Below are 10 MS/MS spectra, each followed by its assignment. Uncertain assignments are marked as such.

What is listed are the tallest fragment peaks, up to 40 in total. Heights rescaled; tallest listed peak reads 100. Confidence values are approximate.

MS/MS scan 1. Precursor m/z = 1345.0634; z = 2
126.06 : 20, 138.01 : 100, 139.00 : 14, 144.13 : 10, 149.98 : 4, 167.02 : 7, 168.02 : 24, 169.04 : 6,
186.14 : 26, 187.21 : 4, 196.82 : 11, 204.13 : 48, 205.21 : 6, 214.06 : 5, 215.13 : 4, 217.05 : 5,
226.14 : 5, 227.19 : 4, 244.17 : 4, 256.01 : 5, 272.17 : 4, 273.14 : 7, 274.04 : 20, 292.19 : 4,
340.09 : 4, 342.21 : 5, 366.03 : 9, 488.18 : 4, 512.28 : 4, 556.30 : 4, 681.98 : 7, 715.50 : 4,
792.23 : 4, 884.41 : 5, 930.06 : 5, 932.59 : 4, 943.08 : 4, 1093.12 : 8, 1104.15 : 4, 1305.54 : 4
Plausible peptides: no confident match

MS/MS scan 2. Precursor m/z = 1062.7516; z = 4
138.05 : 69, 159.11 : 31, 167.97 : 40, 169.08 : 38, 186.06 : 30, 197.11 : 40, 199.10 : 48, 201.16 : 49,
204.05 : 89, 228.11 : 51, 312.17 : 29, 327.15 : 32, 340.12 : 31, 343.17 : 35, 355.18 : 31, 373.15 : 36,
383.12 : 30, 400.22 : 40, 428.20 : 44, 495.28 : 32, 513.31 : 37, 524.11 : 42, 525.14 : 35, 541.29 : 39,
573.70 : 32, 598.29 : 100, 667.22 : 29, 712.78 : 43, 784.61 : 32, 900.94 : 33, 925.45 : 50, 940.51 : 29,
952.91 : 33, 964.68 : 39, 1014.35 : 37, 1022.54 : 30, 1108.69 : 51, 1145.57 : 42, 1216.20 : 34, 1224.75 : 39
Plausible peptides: no confident match

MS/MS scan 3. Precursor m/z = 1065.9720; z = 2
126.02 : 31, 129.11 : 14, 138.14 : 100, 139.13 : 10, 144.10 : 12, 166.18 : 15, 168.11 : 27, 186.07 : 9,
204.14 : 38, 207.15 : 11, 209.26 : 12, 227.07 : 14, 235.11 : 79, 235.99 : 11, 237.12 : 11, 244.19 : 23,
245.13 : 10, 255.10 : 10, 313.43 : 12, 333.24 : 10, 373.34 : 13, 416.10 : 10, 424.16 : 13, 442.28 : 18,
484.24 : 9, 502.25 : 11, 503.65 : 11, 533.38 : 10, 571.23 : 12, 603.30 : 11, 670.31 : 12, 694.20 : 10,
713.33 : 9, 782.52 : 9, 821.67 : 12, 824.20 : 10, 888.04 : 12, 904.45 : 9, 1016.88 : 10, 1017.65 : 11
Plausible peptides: none found

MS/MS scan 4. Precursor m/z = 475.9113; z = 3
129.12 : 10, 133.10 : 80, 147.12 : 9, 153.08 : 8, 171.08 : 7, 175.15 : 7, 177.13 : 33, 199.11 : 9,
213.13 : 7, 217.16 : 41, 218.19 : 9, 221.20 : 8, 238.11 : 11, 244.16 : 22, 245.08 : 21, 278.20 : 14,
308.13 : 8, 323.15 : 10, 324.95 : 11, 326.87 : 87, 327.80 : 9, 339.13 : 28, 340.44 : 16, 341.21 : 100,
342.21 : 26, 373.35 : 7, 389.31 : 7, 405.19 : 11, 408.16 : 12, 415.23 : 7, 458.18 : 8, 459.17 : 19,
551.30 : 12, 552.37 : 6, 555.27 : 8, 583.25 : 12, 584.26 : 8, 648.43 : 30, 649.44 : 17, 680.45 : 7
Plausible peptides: unassigned

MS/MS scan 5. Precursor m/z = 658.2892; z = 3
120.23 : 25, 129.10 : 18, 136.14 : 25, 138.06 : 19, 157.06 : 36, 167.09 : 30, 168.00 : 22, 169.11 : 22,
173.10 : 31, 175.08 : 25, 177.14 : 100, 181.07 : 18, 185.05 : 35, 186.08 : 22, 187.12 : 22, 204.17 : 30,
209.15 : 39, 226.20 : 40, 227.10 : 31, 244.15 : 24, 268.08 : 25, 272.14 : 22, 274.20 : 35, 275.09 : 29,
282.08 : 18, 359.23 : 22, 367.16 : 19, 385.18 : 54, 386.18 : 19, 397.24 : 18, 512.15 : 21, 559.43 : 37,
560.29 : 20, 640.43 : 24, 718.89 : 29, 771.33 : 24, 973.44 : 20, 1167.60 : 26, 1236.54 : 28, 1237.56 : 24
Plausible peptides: unidentified

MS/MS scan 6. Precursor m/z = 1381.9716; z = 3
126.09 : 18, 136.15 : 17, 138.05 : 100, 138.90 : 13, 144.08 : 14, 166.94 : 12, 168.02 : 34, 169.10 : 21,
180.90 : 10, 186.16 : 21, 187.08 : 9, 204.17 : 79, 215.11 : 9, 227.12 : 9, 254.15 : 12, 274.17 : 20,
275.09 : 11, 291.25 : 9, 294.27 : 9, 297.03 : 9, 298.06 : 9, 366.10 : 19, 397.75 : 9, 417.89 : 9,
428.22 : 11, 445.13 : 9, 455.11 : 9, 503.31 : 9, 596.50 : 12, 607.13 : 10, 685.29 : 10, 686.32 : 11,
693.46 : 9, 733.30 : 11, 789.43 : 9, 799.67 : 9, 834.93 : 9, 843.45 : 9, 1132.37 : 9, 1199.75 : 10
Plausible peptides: unassigned

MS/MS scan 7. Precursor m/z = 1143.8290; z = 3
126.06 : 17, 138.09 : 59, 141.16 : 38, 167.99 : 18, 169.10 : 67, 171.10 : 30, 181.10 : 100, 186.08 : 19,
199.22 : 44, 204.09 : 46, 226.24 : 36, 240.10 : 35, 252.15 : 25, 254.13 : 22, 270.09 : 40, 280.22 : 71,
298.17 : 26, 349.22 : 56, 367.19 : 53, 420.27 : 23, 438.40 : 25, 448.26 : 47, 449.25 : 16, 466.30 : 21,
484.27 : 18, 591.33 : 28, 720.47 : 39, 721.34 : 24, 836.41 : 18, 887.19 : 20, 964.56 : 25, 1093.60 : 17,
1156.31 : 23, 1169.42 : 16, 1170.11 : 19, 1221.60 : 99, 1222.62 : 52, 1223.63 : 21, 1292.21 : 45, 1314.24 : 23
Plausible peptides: not identified

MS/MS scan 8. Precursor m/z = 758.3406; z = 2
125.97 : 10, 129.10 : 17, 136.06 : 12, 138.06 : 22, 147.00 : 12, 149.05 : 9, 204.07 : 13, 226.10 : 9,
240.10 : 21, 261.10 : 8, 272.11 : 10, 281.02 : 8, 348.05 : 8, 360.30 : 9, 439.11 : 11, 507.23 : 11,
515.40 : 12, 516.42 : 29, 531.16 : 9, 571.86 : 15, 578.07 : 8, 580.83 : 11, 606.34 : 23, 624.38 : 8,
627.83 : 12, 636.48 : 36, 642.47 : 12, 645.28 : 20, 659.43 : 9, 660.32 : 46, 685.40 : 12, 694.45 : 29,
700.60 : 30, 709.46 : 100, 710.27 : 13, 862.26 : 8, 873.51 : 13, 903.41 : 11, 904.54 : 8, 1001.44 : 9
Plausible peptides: {"QEEKC(cam)TT(ph)K(ac)LEK": "possible, 50%", "QEEKC(cam)T(ph)TK(ac)LEK": "possible, 45%"}
Localization is not certain.
Ions assigned (first sequence):
125.97 : 10 "?", 129.10 : 17 "y1-H2O", 136.06 : 12 "?", 138.06 : 22 "?", 147.00 : 12 "y1", 149.05 : 9 "?", 204.07 : 13 "?", 226.10 : 9 "?",
240.10 : 21 "b2-H2O", 261.10 : 8 "?", 272.11 : 10 "?", 281.02 : 8 "?", 348.05 : 8 "?", 360.30 : 9 "?", 439.11 : 11 "?", 507.23 : 11 "?",
515.40 : 12 "b4 or b8-H3PO4^2+", 516.42 : 29 "y8-H3PO4^2+", 531.16 : 9 "?", 571.86 : 15 "b9-H3PO4^2+", 578.07 : 8 "?", 580.83 : 11 "y9-H3PO4^2+", 606.34 : 23 "?", 624.38 : 8 "?",
627.83 : 12 "?", 636.48 : 36 "b10-H3PO4^2+", 642.47 : 12 "y5-H3PO4", 645.28 : 20 "?", 659.43 : 9 "?", 660.32 : 46 "?", 685.40 : 12 "b10^2+ or y10-H2O^2+", 694.45 : 29 "y10^2+",
700.60 : 30 "?", 709.46 : 100 "p-H3PO4^2+", 710.27 : 13 "?", 862.26 : 8 "?", 873.51 : 13 "?", 903.41 : 11 "y7-H3PO4", 904.54 : 8 "y7-H3PO4 13C", 1001.44 : 9 "y7"

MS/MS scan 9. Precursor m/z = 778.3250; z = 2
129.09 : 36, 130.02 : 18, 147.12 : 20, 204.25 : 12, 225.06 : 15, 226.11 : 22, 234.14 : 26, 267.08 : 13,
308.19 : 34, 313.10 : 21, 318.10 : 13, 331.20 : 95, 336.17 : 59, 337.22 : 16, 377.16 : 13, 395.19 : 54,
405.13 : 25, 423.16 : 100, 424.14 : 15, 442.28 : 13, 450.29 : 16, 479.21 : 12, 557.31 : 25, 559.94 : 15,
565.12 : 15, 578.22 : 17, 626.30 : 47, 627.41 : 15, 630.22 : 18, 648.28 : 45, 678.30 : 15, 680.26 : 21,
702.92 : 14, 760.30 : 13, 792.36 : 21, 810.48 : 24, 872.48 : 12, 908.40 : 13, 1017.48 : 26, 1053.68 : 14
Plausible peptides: {"(pyro)-QSHSPQPSS(ph)PEPSK": "possible, 60%", "(pyro)-QSHSPQPS(ph)SPEPSK": "possible, 40%"}
Localization is not certain.
Organism: Mus musculus
Ions assigned (first sequence):
129.09 : 36 "y1-H2O", 130.02 : 18 "?", 147.12 : 20 "y1", 204.25 : 12 "?", 225.06 : 15 "?", 226.11 : 22 "?", 234.14 : 26 "y2", 267.08 : 13 "?",
308.19 : 34 "a3", 313.10 : 21 "y3-H2O", 318.10 : 13 "b3-H2O", 331.20 : 95 "y3", 336.17 : 59 "b3", 337.22 : 16 "?", 377.16 : 13 "?", 395.19 : 54 "a4",
405.13 : 25 "b4-H2O", 423.16 : 100 "b4", 424.14 : 15 "b4 13C", 442.28 : 13 "y4-H2O", 450.29 : 16 "?", 479.21 : 12 "?", 557.31 : 25 "y5", 559.94 : 15 "?",
565.12 : 15 "?", 578.22 : 17 "?", 626.30 : 47 "y6-H3PO4", 627.41 : 15 "y6-H3PO4 13C", 630.22 : 18 "b6-H2O", 648.28 : 45 "b6", 678.30 : 15 "?", 680.26 : 21 "?",
702.92 : 14 "?", 760.30 : 13 "?", 792.36 : 21 "?", 810.48 : 24 "y8-H3PO4", 872.48 : 12 "?", 908.40 : 13 "y8", 1017.48 : 26 "?", 1053.68 : 14 "?"

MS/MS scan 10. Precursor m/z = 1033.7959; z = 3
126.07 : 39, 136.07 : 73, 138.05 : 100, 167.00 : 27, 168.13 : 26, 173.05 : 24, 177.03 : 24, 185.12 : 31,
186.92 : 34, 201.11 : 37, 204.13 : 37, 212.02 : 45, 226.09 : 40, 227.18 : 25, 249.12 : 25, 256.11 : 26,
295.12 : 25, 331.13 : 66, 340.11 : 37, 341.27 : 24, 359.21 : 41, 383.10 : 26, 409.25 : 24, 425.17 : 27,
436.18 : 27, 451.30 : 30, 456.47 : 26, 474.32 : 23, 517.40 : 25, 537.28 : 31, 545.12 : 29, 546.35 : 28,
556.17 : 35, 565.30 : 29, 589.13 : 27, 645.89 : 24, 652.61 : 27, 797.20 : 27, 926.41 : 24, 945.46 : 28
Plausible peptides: unknown

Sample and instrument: The material is from Mus musculus. Acquisition instrument: Orbitrap Fusion Lumos. The fragment scans are low resolution (about ±0.5 m/z).